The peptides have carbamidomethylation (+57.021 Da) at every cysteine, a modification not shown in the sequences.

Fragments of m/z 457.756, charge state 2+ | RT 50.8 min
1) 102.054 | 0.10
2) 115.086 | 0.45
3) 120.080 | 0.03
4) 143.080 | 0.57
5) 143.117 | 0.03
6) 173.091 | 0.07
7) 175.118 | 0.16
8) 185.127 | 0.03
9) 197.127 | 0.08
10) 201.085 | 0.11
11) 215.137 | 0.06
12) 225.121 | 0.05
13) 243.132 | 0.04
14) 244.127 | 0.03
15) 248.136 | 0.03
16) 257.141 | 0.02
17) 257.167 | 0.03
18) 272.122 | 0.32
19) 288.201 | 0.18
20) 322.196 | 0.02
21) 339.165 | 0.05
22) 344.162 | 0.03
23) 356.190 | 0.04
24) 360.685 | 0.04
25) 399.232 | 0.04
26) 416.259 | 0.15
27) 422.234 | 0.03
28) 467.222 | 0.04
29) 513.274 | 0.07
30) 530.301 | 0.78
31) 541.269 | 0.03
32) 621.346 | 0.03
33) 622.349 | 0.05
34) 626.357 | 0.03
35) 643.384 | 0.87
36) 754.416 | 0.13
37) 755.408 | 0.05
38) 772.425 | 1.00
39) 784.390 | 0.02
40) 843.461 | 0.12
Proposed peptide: AAELNQLR
How sure: 99%
PTMs: none; Molecular formula: C38H67N13O13; Theoretical neutral mass: 913.4981 Da; Bonds covered: 7 of 7; Protein: Glial fibrillary acidic protein (GFAP, P14136); Residues: 98-105; Stretches of unproven order: none
Labelled peaks: 772.425 y6 | 643.384 y5 | 530.301 y4 | 143.080 b2 | 115.086 a2 | 272.122 b3 | 288.201 y2 | 175.118 y1 | 416.259 y3 | 754.416 y6-18 | 843.461 y7 | 201.085 int(AE) | 102.054 E immonium | 513.274 y4-17 | 173.091 int(AE-28) | 215.137 int(EL-28) | 225.121 int(EL-18) | 243.132 int(EL) | 356.190 int(LNQ) | 399.232 y3-17 | 244.127 a3 | 626.357 y5-17 | 422.234 y7^2 | 322.196 y5^2 | 257.141 y4-17^2

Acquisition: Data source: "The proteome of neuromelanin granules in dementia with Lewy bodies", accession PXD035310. This one is from Homo sapiens. Exploratory study of the proteome of neuromelanin granules and the surrounding substantia nigra tissue, isolated by laser microdissection from post-mortem brains of dementia with Lewy bodies cases and healthy controls. Global label-free data-dependent proteomics was validated by targeted parallel reaction monitoring. Protease: trypsin. Mass spectrometer: Orbitrap Fusion Lumos. Fragmentation method: HCD.